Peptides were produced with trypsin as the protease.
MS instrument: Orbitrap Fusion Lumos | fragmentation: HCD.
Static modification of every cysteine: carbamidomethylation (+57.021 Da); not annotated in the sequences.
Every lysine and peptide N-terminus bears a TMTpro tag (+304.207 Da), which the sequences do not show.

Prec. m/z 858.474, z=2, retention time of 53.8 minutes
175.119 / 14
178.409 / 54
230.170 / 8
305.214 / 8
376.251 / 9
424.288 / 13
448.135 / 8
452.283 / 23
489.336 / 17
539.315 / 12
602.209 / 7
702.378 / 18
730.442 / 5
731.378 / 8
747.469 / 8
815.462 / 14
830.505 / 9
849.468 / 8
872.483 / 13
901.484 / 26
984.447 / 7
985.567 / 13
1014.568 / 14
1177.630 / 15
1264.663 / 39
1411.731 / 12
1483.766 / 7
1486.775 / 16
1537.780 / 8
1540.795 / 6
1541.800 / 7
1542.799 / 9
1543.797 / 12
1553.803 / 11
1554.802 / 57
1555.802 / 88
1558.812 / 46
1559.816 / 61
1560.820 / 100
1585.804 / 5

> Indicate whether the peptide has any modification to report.
No reportable modification.

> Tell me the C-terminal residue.
It is arginine (R).

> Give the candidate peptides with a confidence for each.
FSYIGLSQNNLR
Estimated confidence: secure

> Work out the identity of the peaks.
175.119 is y1, 305.214 is cleaved tag, 424.288 is a1, 452.283 is b1, 539.315 is b2, 702.378 is b3, 731.378 is y6, 815.462 is b4, 849.468 is prec-H2O 2+, 872.483 is b5, 901.484 is y8, 985.567 is b6, 1014.568 is y9, 1177.630 is y10, 1264.663 is y11